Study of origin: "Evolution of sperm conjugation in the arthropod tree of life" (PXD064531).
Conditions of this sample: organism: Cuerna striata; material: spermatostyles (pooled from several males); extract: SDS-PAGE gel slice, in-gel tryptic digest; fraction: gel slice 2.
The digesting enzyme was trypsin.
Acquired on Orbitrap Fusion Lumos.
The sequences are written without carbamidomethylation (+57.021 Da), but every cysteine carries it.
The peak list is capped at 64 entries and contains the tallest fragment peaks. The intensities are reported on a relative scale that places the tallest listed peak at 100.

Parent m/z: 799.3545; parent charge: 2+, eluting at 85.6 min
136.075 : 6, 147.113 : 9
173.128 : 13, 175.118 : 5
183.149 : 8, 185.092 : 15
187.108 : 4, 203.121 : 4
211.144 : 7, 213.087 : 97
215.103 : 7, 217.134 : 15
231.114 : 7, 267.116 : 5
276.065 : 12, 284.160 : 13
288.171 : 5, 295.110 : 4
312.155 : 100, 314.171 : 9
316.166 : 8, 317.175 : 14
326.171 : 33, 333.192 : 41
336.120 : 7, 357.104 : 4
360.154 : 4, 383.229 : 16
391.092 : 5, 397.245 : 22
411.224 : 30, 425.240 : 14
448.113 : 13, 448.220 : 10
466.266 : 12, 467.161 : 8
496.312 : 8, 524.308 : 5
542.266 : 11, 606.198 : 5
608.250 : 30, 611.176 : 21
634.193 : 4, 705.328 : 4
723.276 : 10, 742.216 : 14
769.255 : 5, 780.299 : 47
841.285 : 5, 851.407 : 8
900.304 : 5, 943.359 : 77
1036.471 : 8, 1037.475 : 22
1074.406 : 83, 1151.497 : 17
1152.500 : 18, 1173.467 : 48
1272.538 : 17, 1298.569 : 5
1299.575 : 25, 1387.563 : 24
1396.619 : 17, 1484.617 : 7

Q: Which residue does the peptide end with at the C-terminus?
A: Lysine, K.

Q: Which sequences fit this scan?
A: IPDVVMYGDCDWK (prob. 0.99)

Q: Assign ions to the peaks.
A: 147.113 is y1 | 333.192 is y2 | 448.220 is y3 | 608.250 is y4 | 723.276 is y5 | 780.299 is y6 | 943.359 is y7 | 1074.406 is y8 | 1173.467 is y9 | 1272.538 is y10 | 1387.563 is y11 | 1484.617 is y12 | 211.144 is b2 | 326.171 is b3 | 425.240 is b4 | 524.308 is b5 | 316.166 is y2-NH3 | 183.149 is a2 | 397.245 is a4 | 496.312 is a5 | 185.092 is int. PD-CO | 187.108 is int. DV-CO | 203.121 is int. VM-CO | 213.087 is int. PD | 215.103 is int. DV | 231.114 is int. VM | 267.116 is int. MY-CO | 276.065 is int. DC | 295.110 is int. MY | 312.155 is int. PDV | 314.171 is int. DVV | 336.120 is int. YGD | 391.092 is int. DCD | 411.224 is int. PDVV | 448.113 is int. GDCD | 467.161 is int. MYGD | 542.266 is int. PDVVM | 705.328 is int. PDVVMY | 136.075 is immonium Y

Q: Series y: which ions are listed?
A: y1, y2, y3, y4, y5, y6, y7, y8, y9, y10, y11 and y12.

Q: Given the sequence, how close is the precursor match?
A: Error -0.5 ppm vs. calculated m/z 799.3549.

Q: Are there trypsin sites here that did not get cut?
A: Count: 0.